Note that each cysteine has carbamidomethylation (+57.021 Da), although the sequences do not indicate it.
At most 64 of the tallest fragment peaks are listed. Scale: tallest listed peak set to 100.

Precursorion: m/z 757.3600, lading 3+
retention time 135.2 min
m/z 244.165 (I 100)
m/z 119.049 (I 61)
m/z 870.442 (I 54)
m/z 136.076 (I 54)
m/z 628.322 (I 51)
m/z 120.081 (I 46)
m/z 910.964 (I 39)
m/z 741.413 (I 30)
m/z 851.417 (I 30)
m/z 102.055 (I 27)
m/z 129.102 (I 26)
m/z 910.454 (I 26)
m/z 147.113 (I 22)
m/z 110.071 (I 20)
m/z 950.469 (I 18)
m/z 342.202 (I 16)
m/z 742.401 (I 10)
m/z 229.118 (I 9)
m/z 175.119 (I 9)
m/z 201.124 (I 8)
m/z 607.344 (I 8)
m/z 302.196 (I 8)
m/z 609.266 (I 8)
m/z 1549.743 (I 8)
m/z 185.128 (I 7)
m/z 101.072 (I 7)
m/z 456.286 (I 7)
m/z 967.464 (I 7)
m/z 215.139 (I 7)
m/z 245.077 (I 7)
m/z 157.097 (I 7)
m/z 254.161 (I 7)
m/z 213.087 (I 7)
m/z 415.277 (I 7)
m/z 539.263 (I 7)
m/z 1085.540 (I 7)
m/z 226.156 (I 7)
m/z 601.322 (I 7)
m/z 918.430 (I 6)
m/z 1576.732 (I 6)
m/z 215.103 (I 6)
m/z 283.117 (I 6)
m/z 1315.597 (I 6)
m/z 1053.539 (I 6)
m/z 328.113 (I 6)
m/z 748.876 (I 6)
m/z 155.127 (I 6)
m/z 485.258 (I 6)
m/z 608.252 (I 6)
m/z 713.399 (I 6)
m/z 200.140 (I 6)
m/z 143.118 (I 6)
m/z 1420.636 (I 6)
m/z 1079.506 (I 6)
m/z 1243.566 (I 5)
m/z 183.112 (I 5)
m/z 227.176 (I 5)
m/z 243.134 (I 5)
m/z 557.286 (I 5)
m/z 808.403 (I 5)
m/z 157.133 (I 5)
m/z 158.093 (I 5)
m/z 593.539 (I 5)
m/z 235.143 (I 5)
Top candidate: [Acetyl]-ALHSNRSFVKGCENCSHPK (60%) / anything else (40%)
Precursor neutral mass: 2269.058 Da
Marked peaks: 147.113 y1 | 244.165 y2 | 1315.597 y11 | 808.403 b7 | 129.102 y1-H2O | 226.156 y2-H2O | 102.055 imm(E) | 110.071 imm(H) | 120.081 imm(F)

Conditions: Material from Homo sapiens was analysed. Fragmentation method: HCD.